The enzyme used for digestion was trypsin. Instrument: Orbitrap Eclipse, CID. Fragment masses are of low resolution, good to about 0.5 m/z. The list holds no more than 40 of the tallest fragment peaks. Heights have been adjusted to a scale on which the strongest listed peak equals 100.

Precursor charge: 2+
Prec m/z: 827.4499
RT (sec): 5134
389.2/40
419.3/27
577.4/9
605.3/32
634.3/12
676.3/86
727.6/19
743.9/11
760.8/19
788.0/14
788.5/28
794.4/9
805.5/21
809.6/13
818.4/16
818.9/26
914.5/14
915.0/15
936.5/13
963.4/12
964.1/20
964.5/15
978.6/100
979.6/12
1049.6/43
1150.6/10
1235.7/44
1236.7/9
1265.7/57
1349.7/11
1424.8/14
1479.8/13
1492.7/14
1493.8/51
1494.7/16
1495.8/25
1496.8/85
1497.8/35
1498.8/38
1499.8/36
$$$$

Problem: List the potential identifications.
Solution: [+304.2071]-NWAPYLTDTLR (confidence 0.99)

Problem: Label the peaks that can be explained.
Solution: 389.2: y3, 978.6: y8, 1049.6: y9, 1235.7: y10, 419.3: b1, 676.3: b3, 936.5: b5, 1150.6: b7, 1265.7: b8, 1479.8: b10, 1349.7: b9-NH3, 577.4: a2, 605.3: y5 or b2, 818.4: parent-H2O++, 979.6: y8 M+1, 1236.7: y10 M+1

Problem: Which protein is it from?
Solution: Coproporphyrin III ferrochelatase (cpfC, A0A291QHL4), residues 91 to 101.

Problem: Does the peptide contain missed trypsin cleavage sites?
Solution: No.

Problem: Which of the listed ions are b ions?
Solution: b1, b3, b5, b7, b8 and b10.

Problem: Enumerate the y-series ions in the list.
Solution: y3, y8, y9 and y10.